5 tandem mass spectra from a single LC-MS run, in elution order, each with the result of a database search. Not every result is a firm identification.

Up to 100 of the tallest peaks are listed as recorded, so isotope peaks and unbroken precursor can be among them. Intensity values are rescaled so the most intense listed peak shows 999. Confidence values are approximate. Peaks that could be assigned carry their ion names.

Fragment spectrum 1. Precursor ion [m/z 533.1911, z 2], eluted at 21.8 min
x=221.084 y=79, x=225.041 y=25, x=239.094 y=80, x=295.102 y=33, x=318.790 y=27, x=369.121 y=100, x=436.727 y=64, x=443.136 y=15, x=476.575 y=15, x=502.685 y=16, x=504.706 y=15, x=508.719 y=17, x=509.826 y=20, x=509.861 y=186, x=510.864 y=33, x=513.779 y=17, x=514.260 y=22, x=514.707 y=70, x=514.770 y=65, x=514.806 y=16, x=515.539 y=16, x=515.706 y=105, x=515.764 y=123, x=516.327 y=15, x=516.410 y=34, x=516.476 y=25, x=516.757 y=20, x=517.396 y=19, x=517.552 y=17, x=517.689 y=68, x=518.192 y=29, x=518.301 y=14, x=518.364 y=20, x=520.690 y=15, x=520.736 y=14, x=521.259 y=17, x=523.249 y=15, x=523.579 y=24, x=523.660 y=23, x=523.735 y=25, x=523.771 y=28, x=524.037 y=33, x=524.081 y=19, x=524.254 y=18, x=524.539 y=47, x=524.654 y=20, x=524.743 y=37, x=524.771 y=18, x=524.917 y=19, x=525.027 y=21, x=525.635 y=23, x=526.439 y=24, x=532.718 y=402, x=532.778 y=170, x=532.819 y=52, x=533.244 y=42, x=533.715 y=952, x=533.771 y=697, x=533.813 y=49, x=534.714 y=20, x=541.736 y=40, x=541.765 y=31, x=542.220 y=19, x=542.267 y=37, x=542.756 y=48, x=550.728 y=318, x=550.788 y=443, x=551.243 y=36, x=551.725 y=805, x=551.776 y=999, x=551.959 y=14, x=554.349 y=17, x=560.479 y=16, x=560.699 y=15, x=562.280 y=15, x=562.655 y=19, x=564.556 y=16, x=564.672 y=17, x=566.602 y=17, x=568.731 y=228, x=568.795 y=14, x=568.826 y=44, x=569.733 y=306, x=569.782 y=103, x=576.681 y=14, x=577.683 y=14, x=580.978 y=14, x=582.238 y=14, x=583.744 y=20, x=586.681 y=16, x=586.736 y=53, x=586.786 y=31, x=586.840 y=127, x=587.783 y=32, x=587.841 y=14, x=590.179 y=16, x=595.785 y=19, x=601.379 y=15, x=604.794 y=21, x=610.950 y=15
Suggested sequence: no reliable match

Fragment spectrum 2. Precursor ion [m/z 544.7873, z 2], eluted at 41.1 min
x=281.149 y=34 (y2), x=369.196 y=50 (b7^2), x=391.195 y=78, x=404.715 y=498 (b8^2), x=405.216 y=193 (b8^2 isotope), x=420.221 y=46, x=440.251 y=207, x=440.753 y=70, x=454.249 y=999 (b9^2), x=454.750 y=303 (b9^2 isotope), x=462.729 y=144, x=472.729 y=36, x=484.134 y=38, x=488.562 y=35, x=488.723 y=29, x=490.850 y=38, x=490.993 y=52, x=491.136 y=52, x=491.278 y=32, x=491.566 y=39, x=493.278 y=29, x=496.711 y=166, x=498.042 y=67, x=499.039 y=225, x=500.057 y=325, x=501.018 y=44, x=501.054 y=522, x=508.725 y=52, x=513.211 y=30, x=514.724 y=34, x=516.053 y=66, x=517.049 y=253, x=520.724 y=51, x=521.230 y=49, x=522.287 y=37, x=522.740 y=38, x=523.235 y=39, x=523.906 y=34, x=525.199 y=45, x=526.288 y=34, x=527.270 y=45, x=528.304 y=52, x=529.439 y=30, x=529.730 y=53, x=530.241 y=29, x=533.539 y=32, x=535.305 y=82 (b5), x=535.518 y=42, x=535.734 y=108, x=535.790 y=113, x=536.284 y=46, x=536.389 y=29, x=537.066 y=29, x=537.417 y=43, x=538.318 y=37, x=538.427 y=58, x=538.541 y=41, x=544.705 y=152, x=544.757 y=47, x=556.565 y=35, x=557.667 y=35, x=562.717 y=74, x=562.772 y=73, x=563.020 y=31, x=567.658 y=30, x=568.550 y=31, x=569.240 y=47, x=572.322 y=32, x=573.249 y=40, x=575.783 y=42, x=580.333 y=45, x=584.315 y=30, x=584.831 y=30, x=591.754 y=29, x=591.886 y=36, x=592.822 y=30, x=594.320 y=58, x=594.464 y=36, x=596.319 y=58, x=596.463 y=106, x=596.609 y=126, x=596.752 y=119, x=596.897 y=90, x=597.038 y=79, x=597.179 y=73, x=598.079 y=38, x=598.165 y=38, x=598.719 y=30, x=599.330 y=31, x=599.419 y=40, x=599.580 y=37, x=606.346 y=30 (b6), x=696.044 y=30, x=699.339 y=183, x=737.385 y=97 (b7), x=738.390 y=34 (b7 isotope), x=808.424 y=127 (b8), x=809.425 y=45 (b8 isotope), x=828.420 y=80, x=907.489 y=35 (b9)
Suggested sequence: GLARHAMAVY
Probability: 65%
Next best: something unlisted [35%]

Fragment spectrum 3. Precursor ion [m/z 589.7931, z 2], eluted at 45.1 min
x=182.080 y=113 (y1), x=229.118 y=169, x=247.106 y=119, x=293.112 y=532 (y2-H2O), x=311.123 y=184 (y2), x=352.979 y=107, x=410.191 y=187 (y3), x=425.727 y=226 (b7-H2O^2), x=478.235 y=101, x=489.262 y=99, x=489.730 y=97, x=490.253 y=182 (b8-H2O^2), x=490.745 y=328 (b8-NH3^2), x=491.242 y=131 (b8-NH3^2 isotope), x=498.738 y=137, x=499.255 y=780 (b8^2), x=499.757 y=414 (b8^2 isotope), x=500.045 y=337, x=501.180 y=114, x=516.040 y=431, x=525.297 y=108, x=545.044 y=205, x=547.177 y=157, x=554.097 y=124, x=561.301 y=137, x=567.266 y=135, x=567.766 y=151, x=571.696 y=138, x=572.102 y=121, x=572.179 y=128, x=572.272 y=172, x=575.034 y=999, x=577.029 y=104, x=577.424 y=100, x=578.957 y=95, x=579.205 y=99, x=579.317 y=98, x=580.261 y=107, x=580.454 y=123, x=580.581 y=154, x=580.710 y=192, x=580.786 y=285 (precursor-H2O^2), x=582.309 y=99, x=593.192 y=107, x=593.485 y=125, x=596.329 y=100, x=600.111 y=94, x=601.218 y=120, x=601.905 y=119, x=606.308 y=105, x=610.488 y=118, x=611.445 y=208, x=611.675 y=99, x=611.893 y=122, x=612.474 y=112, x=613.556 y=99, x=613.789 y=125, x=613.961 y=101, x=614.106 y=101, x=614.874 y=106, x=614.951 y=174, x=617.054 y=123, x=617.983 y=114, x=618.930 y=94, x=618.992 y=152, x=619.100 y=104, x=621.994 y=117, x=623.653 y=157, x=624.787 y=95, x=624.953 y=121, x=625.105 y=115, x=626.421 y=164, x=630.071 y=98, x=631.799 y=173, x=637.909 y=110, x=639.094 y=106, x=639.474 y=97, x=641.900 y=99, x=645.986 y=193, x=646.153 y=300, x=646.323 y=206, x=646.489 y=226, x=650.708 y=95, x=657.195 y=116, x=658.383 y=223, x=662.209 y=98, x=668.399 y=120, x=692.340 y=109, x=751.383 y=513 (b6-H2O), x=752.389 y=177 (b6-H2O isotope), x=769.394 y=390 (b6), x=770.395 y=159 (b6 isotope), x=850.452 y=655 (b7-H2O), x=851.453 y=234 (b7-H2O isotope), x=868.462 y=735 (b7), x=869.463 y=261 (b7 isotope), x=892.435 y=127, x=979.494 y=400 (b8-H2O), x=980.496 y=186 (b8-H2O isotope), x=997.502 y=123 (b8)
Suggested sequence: EQRNLQVEY
Probability: 60%
Next best: something unlisted [40%]

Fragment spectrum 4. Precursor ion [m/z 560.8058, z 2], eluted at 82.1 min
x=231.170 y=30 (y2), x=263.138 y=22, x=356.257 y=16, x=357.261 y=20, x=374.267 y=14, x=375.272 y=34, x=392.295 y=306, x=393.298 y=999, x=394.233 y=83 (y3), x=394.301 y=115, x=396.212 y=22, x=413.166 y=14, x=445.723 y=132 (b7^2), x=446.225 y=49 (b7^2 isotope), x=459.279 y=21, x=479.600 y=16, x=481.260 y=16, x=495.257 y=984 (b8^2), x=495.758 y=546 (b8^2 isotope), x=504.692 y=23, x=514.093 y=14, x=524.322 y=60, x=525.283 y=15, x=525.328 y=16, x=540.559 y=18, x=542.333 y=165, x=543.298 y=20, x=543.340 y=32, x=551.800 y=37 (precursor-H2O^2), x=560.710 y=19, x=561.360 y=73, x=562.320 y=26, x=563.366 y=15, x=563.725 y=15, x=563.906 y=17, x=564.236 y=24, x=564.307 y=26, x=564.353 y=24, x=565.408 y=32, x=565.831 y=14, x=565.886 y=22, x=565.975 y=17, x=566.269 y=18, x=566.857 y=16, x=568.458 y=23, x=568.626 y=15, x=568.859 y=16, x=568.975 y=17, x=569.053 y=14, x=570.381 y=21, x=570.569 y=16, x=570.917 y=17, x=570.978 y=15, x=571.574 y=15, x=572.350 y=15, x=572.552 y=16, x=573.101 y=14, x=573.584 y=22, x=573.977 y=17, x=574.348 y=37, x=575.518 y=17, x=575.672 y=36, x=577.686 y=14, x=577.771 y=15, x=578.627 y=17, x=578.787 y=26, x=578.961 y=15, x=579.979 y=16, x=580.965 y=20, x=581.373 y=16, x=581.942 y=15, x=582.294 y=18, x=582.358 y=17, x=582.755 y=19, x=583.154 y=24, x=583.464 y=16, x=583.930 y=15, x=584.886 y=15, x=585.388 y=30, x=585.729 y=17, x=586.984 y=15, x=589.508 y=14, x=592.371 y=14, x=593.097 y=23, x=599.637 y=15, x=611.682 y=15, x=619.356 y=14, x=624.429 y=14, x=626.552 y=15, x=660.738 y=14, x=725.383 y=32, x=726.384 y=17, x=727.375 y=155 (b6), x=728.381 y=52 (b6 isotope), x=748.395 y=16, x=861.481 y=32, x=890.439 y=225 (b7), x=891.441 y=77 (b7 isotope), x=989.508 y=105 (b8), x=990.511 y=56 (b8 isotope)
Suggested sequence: HEALLYYVL
Probability: 75%
Next best: something unlisted [25%]

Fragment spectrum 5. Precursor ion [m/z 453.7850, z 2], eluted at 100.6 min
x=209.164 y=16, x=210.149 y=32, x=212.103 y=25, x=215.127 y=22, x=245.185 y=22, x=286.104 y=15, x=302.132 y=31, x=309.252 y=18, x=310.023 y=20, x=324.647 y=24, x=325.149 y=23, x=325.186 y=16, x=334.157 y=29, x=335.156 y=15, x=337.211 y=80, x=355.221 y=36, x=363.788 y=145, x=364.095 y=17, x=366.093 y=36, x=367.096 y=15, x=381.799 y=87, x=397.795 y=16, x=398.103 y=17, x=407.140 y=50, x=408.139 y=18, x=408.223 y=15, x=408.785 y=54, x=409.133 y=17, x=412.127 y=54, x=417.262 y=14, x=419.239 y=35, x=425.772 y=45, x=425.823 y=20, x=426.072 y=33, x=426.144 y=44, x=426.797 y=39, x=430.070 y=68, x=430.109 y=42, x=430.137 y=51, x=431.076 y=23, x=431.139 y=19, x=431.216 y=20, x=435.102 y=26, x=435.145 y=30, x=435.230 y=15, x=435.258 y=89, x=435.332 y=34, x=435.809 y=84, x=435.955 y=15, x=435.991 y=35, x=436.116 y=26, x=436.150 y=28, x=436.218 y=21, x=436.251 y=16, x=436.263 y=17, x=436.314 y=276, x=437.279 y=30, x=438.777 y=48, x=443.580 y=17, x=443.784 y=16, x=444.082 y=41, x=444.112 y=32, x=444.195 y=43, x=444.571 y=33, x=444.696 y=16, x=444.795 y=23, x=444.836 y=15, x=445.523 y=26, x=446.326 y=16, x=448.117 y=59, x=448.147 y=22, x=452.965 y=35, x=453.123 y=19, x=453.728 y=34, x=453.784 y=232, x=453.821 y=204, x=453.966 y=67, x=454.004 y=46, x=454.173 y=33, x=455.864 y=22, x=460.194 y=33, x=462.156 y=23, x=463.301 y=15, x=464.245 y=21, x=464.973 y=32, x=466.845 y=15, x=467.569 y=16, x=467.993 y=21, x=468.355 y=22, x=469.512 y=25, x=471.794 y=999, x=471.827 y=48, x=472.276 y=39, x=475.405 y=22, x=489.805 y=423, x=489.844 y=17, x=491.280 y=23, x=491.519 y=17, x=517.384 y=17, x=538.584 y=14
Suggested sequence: no peptide assigned

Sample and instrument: Species: Homo sapiens. HLA class I (W6/32) and class II (Tü39, L243) peptide complexes immunoaffinity purified from tissue; peptides analysed by reversed-phase nanoLC-MS/MS on LTQ Orbitrap, five technical replicates per sample; Proteome Discoverer search, unspecific cleavage, 5% FDR. Sample conditions: material: tumor tissue; clinical group: clear cell renal cell carcinoma; extract: HLA class I peptides (W6/32 immunoprecipitation). Protease treatment was omitted before the peptides were measured. The peptide ions were fragmented by CID; the mass spectrometer was LTQ Orbitrap.